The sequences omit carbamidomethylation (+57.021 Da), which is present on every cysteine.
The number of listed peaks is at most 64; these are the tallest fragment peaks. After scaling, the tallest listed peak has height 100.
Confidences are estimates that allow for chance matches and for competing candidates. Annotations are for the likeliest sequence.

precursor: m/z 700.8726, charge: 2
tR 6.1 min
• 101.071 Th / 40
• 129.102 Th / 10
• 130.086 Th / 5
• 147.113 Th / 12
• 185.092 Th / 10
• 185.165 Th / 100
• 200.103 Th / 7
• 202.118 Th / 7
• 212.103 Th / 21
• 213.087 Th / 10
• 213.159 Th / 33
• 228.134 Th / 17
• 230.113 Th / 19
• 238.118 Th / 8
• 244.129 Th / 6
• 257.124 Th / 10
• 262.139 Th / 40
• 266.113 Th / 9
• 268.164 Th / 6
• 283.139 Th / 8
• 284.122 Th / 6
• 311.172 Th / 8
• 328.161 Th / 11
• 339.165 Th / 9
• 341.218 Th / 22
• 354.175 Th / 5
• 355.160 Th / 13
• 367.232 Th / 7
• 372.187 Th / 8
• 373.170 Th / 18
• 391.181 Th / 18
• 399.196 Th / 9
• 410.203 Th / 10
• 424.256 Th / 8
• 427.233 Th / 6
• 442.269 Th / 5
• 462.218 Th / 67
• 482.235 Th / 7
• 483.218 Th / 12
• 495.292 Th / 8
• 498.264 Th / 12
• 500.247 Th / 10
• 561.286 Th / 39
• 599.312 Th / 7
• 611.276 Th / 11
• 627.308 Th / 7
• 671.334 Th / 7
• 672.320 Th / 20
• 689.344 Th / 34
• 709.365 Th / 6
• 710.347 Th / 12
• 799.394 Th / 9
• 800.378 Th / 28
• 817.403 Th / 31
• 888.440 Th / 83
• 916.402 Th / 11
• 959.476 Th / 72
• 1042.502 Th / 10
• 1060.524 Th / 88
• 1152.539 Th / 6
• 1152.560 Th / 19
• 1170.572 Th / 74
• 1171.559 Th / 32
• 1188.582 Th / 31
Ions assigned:
mz,ion
147.11,y1
262.14,y2
391.18,y3
462.22,y4
561.29,y5
689.34,y6
817.40,y7
888.44,y8
959.48,y9
1060.52,y10
1188.58,y11
213.16,b2
341.22,b3
442.27,b4
129.10,y1-H2O
130.09,y1-NH3
244.13,y2-H2O
373.17,y3-H2O
671.33,y6-H2O
672.32,y6-NH3
799.39,y7-H2O
800.38,y7-NH3
1170.57,y11-H2O
1171.56,y11-NH3
424.26,b4-H2O
495.29,b5-H2O
185.17,a2
200.10,int. AQ
202.12,int. QT-CO
212.10,int. QT-H2O
228.13,int. VQ
230.11,int. QT
257.12,int. QQ
328.16,int. AQQ
372.19,int. QTAA
399.20,int. AAQQ
101.07,imm Q
Match: LVQTAAQQVAEDK
Confidence in the match: 99%
Modified residues: none
Molecular formula: C59H101N17O22
Theoretical neutral mass: 1399.7307 Da
Precursor error: -0.0 ppm
Share of listed intensity explained: 81%
Observed mass: 1399.731 Da

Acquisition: Protein cleavage by trypsin. The instrument used was Orbitrap Fusion Lumos.